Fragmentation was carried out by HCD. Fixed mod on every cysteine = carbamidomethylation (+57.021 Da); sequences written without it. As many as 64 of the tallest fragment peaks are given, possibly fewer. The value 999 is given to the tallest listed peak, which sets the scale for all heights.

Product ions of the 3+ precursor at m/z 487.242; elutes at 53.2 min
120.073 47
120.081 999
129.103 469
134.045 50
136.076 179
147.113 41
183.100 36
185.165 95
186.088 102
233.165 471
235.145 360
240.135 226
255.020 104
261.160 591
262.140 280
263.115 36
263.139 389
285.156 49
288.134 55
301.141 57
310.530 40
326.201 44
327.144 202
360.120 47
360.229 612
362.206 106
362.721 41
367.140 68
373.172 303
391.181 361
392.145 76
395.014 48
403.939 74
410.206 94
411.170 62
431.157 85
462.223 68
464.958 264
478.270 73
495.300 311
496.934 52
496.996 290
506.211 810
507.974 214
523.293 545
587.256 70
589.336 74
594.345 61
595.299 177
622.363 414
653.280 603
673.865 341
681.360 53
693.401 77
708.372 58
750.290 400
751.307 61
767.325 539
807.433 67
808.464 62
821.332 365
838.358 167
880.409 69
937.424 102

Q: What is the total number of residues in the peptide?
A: 12 residues.

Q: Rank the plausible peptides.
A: FLVYVANFDEKD
Confidence: secure

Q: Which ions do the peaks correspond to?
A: 134.05 (y1); 262.14 (y2); 391.18 (y3); 506.21 (y4); 653.28 (y5); 327.14 (y5 2+); 767.33 (y6); 838.36 (y7); 937.42 (y8); 261.16 (b2); 360.23 (b3); 523.29 (b4); 622.36 (b5); 693.40 (b6); 807.43 (b7); 373.17 (y3-H2O); 750.29 (y6-NH3); 821.33 (y7-NH3); 411.17 (y7-NH3 2+); 233.17 (a2); 495.30 (a4); 186.09 (internal AN); 235.15 (internal VY-CO); 263.14 (internal VY); 285.16 (internal VAN); 362.21 (internal VYV); 392.15 (internal FDE); 120.08 (Imm-F); 136.08 (Imm-Y)

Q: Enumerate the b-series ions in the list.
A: b2, b3, b4, b5, b6 and b7.

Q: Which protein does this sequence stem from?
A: Rab GDP dissociation inhibitor beta (GDI2, P50395), residues 143 to 154.

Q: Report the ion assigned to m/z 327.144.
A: At m/z 327.144: y5 2+, corresponding to the last 5 residues (FDEKD), charge 2+.

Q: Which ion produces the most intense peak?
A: The peak at m/z 120.081 is Imm-F: the immonium ion of phenylalanine.